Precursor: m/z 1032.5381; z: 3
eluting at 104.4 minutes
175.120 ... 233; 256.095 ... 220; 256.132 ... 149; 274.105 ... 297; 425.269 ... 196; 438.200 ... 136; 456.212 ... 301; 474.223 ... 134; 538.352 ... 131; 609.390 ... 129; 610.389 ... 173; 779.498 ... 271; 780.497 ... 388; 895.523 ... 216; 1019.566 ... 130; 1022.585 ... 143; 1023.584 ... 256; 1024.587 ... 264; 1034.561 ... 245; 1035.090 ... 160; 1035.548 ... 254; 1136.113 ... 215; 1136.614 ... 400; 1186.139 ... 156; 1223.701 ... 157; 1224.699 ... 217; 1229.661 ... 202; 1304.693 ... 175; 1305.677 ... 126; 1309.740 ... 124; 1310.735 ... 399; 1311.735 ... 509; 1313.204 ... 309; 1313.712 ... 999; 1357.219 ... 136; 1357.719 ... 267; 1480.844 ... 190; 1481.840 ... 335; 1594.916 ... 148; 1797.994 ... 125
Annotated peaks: y1 at 175.12; b3-H2O at 256.10; int. SPA at 256.13; b3 at 274.11; y3 at 425.27; b5-H2O at 456.21; b5 at 474.22; y4 at 538.35; y5 at 609.39; y7 at 779.50; y9 at 1022.59; y12 at 1309.74
Leading candidate: EGSLSPASVGSDTLSDLGISSLQDGLALHIR
Conf.: 0.90
PTMs: none | Theoretical neutral mass: 3094.5782 Da | Mass error: +4.6 ppm | Explained intensity: 24% | Bonds covered: 9 of 30 | Protein: Acetyl-CoA carboxylase 1 (ACACA, Q13085) | Location: 46-76

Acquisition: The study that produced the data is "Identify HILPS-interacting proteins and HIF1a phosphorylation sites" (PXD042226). Biological source: Homo sapiens. Sample conditions: material: RNA pull-down eluate; treatment: bait: biotinylated antisense HILPS RNA (control). Digestion of the proteins employed trypsin. Fragmentation was carried out by HCD, with Q Exactive as the instrument.